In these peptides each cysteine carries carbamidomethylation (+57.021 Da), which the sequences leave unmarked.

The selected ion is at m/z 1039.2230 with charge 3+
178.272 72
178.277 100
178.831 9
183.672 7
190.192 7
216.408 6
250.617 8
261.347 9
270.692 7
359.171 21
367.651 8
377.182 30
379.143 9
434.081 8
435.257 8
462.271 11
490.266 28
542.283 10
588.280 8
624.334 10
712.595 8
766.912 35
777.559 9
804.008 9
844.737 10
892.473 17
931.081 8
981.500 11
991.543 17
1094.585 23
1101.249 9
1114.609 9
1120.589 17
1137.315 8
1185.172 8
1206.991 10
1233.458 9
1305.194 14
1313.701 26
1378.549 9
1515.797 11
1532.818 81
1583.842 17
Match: FTQIPPSSAALQTQIPTTLEVTTTTLNNK
Confidence: weak
Not ruled out: -
Fragment ions: {"892.47": "y8", "991.54": "y9 +V", "1120.59": "y10 +E", "1532.82": "y14", "766.91": "y14^2+", "1313.70": "y25^2+", "377.18": "b3 +FTQ", "490.27": "b4 +I", "1583.84": "b15", "1515.80": "y14-NH3", "1305.19": "y25-NH3^2+", "359.17": "b3-H2O", "462.27": "a4", "542.28": "internal PTTLE"}

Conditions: Sample from Saccharomyces cerevisiae. Sample conditions: material: purified proteins (cohesin, Tof1-Csm3, Chl1); treatment: with Mrc1; extract: size exclusion chromatography crosslink enrichment; fraction: SEC fraction 7. Proteins were subjected to digestion with trypsin. Acquisition instrument: Orbitrap Fusion Lumos.